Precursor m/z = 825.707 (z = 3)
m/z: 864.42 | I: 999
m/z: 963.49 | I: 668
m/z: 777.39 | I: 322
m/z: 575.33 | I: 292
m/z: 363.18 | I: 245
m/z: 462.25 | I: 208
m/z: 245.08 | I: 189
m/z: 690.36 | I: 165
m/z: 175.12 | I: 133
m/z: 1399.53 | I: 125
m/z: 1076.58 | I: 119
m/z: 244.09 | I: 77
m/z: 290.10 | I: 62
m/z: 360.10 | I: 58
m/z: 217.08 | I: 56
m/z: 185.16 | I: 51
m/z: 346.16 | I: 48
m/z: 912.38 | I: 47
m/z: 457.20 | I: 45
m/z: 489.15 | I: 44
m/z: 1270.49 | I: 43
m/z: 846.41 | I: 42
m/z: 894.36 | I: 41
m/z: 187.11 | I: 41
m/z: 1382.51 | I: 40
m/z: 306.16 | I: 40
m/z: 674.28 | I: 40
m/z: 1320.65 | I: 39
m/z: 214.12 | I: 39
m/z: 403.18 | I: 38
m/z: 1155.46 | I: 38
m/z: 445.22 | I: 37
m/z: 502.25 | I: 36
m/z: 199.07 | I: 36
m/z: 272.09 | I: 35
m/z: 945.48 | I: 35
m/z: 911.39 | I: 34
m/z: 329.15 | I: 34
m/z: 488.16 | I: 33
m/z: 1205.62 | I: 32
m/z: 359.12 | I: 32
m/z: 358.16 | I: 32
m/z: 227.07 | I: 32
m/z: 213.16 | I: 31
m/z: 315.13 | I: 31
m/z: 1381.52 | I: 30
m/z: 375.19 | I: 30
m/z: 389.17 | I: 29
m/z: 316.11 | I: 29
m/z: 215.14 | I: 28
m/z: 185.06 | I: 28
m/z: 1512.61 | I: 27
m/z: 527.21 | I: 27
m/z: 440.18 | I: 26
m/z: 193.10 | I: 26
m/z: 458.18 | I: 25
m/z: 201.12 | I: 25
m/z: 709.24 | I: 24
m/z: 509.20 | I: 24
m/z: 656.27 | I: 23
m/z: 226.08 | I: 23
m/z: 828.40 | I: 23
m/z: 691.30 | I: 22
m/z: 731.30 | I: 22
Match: AAAN(+0.98)ESFGYNEDEIVSSDIVGMR
Assignment confidence: 95%
Mods: deamidation on N4 | Molecular formula: C104H159N27O41S | Share of listed intensity explained: 91% | Source protein: Glyceraldehyde-3-phosphate dehydrogenase (gap, C7GDN3)
Explained peaks: y1 at 175.12, internal IV-CO at 185.16, internal VS at 187.11, internal ES-H2O at 199.07, internal IV at 213.16, b3 at 214.12, internal ES at 217.08, internal NE-H2O at 226.08, internal N(+0.98)E-H2O at 227.07, internal NE at 244.09, internal N(+0.98)E at 245.08, internal SSD-H2O at 272.09, internal SSD at 290.10, y2 at 306.16, internal AN(+0.98)E at 316.11, b4 at 329.15, y3-NH3 at 346.16, internal DEI at 358.16, internal NED at 359.12, y3 at 363.18, internal VSSD at 389.17, internal SSDI at 403.18, b5-H2O at 440.18, y4-NH3 at 445.22, b5 at 458.18, y4 at 462.25, internal NEDE at 488.16, b6-H2O at 527.21, y5 at 575.33, b7-H2O at 674.28, y6 at 690.36, b8-H2O at 731.30, y7 at 777.39, y8-H2O at 846.41, y8 at 864.42, b9-H2O at 894.36, b9 at 912.38, y9-H2O at 945.48, y9 at 963.49, y10 at 1076.58, b11 at 1155.46, y11 at 1205.62, b12 at 1270.49, y12 at 1320.65, b13-H2O at 1381.52, b13-NH3 at 1382.51, b13 at 1399.53, b14 at 1512.61

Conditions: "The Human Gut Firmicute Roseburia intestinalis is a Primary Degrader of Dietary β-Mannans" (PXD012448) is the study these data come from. The sample under study is from Roseburia intestinalis L1-82. Conditions of this sample: strain: L1-82; genome: PRJNA30005; medium: YCFA with 0.5% glucose; time: mid-exponential phase. Protease used: trypsin. Measured on Q Exactive (HCD).